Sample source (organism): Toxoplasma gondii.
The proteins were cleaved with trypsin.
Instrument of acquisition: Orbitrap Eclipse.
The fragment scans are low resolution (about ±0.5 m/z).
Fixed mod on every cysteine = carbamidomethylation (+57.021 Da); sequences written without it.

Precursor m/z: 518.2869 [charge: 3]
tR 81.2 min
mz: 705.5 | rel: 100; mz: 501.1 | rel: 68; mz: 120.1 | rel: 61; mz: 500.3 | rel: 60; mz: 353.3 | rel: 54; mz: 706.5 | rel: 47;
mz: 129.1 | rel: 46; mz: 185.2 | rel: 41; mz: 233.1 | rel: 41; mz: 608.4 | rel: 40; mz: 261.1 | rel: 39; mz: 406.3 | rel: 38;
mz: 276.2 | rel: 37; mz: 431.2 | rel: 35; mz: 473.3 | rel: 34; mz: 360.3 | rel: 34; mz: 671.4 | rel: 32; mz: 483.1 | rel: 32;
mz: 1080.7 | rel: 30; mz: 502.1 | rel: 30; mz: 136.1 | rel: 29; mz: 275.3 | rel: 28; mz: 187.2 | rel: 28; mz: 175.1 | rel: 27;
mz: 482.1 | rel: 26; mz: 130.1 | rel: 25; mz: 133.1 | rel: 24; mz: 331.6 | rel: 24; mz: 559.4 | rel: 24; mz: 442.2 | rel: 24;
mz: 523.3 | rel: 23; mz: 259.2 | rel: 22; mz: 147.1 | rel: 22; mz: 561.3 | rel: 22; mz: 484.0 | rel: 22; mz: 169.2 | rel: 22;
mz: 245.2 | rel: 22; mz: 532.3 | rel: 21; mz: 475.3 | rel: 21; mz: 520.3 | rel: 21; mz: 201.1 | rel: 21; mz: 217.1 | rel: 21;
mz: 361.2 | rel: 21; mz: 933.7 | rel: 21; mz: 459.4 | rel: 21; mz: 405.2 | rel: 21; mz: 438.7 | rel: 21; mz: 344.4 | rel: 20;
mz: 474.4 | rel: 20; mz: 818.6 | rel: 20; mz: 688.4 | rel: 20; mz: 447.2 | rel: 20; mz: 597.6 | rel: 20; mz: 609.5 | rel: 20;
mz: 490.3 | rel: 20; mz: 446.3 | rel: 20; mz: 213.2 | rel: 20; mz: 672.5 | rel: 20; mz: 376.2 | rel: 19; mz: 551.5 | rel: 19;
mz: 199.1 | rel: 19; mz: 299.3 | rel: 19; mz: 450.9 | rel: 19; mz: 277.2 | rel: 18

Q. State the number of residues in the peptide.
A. Length: 13 residues.

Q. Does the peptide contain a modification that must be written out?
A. Yes - oxidation on M3.

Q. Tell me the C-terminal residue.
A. K (lysine).

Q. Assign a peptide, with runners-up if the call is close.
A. IVM[Oxidation]LFDLPGFEKK (secure)

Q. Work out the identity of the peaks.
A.
147.1,y1
275.3,y2
551.5,y4
276.2,y4^2
608.4,y5
705.5,y6
353.3,y6^2
818.6,y7
933.7,y8
1080.7,y9
597.6,y10^2
213.2,b2
360.3,b3
129.1,y1-H2O
688.4,y6-NH3
185.2,a2
473.3,b4 or b8^2
120.1,immonium F
609.5,y5 M+1
706.5,y6 M+1

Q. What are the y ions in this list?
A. y1, y2, y4, y5, y6, y7, y8, y9 and y10.